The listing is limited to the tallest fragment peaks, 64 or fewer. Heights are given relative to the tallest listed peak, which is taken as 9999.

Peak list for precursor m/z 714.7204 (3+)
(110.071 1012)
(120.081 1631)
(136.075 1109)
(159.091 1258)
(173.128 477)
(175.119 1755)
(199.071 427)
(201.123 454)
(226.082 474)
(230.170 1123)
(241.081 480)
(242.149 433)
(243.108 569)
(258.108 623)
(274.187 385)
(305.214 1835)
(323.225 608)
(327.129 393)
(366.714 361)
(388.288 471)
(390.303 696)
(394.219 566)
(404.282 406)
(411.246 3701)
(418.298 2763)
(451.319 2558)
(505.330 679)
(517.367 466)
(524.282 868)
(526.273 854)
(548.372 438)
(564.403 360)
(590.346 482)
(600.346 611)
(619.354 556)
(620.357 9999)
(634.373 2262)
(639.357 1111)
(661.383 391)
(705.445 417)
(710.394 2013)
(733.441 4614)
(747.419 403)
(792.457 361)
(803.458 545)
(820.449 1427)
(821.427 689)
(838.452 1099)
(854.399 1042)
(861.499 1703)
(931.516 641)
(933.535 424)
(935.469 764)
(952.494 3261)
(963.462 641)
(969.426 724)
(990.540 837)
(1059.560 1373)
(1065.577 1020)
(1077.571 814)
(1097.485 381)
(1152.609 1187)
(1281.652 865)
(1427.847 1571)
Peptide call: [+304.2071]-LSDLQESINQALDHVR
Confidence: confident
Modified residues: a TMTpro tag on the N-terminus | Theoretical neutral mass: 2141.1401 Da | Intensity explained: 66% | Cleavages seen: 15 of 15 | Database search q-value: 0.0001 | Protein match: Laminin subunit alpha-4 (Lama4, P97927) | Organism: Mus musculus | Observed mass: 2141.139 Da | Residues whose order the peaks leave open: none
What each peak is: 110.071 H immonium, 173.128 int(SI-CO), 175.119 y1, 201.123 int(SI), 242.149 int(LQ), 243.108 int(NQ), 258.108 int(QE), 274.187 y2, 305.214 whole tag, 390.303 a1, 394.219 y3-NH3, 411.246 y3, 418.298 b1, 505.330 b2, 524.282 y9-H2O++, 526.273 y4, 620.357 b3, 639.357 y5, 705.445 a4, 710.394 y6, 733.441 b4, 821.427 y7-NH3, 838.452 y7, 861.499 b5, 935.469 y8-NH3, 952.494 y8, 990.540 b6, 1059.560 b7-H2O, 1065.577 y9, 1077.571 b7, 1152.609 y10, 1281.652 y11

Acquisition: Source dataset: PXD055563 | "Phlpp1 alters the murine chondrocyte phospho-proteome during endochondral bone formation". Species: Mus musculus. Digestion protease: trypsin. Acquisition instrument: Orbitrap Fusion Lumos.